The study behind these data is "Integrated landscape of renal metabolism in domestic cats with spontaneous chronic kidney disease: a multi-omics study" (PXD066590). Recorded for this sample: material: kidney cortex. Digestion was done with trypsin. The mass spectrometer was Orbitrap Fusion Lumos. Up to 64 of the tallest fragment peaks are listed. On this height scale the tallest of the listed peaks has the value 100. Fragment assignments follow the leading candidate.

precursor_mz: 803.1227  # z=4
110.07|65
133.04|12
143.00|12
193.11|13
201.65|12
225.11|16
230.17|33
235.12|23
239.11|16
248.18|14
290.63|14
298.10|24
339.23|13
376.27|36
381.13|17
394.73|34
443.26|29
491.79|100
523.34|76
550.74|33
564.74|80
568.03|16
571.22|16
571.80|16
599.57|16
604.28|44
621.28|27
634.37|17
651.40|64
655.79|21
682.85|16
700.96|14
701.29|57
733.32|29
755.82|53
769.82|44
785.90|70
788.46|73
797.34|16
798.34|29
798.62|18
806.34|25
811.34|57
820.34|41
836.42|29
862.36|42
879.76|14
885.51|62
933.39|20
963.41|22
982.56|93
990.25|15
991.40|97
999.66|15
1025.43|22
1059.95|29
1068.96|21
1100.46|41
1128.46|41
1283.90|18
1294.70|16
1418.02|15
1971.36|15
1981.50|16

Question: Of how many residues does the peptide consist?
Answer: The peptide is 23 residues long.

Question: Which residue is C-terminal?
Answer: K, lysine.

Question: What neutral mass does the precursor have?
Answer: Taking the proton mass 1.00728 off the m/z and then multiplying by 4 gives 3208.462 Da.

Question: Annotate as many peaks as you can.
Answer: 376.27 -> y(1), 523.34 -> y(2), 651.40 -> y(3), 788.46 -> y(4), 394.73 -> y(4) 2+, 885.51 -> y(5), 443.26 -> y(5) 2+, 982.56 -> y(6), 491.79 -> y(6) 2+, 571.80 -> y(7) 2+, 785.90 -> y(11) 2+, 836.42 -> y(12) 2+, 604.28 -> b(4), 733.32 -> b(5), 862.36 -> b(6), 991.40 -> b(7), 1128.46 -> b(8), 564.74 -> b(8) 2+, 621.28 -> b(9) 2+, 701.29 -> b(10) 2+, 769.82 -> b(11) 2+, 820.34 -> b(12) 2+, 933.39 -> b(14) 2+, 634.37 -> y(3)-NH3, 811.34 -> b(12)-H2O 2+, 1025.43 -> b(16)-H2O 2+, 963.41 -> a(7), 1100.46 -> a(8), 798.62 -> parent-H2O 4+, 235.12 -> internal-PH, 239.11 -> internal-HT, 298.10 -> internal-C[Carbamidomethyl]H, 110.07 -> immonium H, 133.04 -> immonium C(cam), 230.17 -> intact tag

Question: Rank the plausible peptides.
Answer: [TMT6plex]-DGSDEEEHLC[Carbamidomethyl]HTPETTC[Carbamidomethyl]PPHQFK[TMT6plex] (99%)

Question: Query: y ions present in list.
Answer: y1, y2, y3, y4, y5, y6, y7, y11 and y12.

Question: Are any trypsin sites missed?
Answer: None present.

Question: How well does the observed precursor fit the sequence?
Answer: Theoretical m/z 803.1222; mass error +0.7 ppm.